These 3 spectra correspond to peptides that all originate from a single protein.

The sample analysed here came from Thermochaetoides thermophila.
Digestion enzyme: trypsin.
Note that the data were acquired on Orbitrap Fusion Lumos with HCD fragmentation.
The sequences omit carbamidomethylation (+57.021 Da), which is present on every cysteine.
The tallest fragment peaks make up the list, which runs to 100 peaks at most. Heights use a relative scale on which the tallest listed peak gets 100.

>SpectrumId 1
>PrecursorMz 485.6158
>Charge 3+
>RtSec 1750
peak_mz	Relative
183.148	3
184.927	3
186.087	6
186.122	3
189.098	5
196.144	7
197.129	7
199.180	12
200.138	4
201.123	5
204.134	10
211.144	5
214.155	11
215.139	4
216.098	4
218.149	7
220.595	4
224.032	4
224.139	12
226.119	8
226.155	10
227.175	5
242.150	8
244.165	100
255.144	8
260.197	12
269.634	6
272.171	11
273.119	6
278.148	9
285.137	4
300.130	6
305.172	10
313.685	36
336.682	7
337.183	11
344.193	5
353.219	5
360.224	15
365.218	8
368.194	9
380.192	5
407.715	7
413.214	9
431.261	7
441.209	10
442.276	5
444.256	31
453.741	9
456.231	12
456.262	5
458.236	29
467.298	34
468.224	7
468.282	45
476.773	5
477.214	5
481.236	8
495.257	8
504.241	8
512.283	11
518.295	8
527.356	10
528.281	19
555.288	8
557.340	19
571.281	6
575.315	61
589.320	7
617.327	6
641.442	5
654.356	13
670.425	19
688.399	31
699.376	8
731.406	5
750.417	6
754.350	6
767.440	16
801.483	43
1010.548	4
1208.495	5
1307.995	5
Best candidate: TKNNPVLIGSAGVGK [almost certain, 99%]
Peak labels:
204.134,y2 +GK
360.224,y4 +GV
431.261,y5 +A
518.295,y6 +S
575.315,y7 +G
688.399,y8 +I
801.483,y9 +L
344.193,b3 +TKN
458.236,b4 +N
555.288,b5 +P
278.148,b5++
654.356,b6 +V
767.440,b7 +L
186.122,y2-H2O
441.209,b4-NH3
269.634,b5-NH3++
750.417,b7-NH3
216.098,int. GSA
273.119,int. GSAG

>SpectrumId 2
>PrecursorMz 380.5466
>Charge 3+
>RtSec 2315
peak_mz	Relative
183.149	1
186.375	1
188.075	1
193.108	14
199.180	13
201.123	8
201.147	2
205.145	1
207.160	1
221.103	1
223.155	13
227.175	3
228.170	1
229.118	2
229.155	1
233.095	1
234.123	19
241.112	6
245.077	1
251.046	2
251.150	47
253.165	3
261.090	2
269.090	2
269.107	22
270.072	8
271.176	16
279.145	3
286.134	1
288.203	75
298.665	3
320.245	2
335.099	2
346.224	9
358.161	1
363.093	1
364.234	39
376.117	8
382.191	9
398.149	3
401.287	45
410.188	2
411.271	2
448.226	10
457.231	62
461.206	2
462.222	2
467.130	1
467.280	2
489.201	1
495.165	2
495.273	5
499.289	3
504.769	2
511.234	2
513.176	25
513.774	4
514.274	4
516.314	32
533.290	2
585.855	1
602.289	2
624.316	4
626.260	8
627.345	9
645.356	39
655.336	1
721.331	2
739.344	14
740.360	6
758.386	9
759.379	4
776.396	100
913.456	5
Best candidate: LIHMEDILR [almost certain, 99%]
Peak labels:
288.203,y2 +LR
401.287,y3 +I
201.147,y3++
516.314,y4 +D
645.356,y5 +E
776.396,y6 +M
913.456,y7 +H
457.231,y7++
513.774,y8++ +I
227.175,b2 +LI
364.234,b3 +H
495.273,b4 +M
624.316,b5 +E
739.344,b6 +D
271.176,y2-NH3
499.289,y4-NH3
627.345,y5-H2O
758.386,y6-H2O
448.226,y7-H2O++
504.769,y8-H2O++
346.224,b3-H2O
721.331,b6-H2O
199.180,a2
467.280,a4
201.123,int. DI-CO
223.155,int. IH-CO
229.118,int. DI
233.095,int. ME-CO
241.112,int. HM-CO
245.077,int. ED
251.150,int. IH
261.090,int. ME
269.107,int. HM
358.161,int. EDI
376.117,int. MED
382.191,int. IHM
398.149,int. HME
489.201,int. MEDI
511.234,int. IHME
513.176,int. HMED
514.274,y8++ iso1

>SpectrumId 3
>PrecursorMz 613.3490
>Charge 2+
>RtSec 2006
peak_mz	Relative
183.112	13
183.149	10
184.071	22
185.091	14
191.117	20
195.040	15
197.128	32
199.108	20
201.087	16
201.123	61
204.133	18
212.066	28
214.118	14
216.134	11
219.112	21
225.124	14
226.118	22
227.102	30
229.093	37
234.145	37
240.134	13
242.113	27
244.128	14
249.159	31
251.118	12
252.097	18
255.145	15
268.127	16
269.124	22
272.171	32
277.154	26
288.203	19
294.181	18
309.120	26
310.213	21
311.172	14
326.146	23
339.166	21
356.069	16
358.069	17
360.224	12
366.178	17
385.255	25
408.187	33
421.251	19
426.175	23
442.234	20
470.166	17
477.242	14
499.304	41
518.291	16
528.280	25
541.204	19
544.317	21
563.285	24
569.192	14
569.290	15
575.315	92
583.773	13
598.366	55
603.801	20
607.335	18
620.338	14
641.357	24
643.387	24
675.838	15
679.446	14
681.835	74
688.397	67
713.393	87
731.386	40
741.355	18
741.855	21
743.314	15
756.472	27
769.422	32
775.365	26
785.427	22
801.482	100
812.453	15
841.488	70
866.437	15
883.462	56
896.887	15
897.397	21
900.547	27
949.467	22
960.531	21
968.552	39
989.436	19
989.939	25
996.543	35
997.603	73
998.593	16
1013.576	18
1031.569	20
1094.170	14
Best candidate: NNPVLIGSAGVGK [almost certain, 99%]
Peak labels:
204.133,y2 +GK
360.224,y4 +GV
518.291,y6 +SA
575.315,y7 +G
688.397,y8 +I
801.482,y9 +L
900.547,y10 +V
997.603,y11 +P
499.304,y11++
229.093,b2 +NN
326.146,b3 +P
212.066,b2-NH3
309.120,b3-NH3
408.187,b4-NH3
214.118,int. GVG
310.213,int. PVL
311.172,int. NPV
Likely also present: LREELQNLKDNVIPR [z=3] - y2 272.171, y3 385.255, b4 528.280, y5 598.366, b5 641.357, y6 713.393, b6 769.422, y7 841.488, b7 883.462, b8 996.543

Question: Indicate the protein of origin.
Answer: Putative heat shock protein (CTHT_0058070, G0SCQ6, Chaetomium thermophilum).

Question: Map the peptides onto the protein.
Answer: TKNNPVLIGSAGVGK (120-134), NNPVLIGSAGVGK (122-134), LIHMEDILR (479-487).

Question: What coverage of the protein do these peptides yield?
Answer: Sequence coverage is 3% (24 of 802 residues).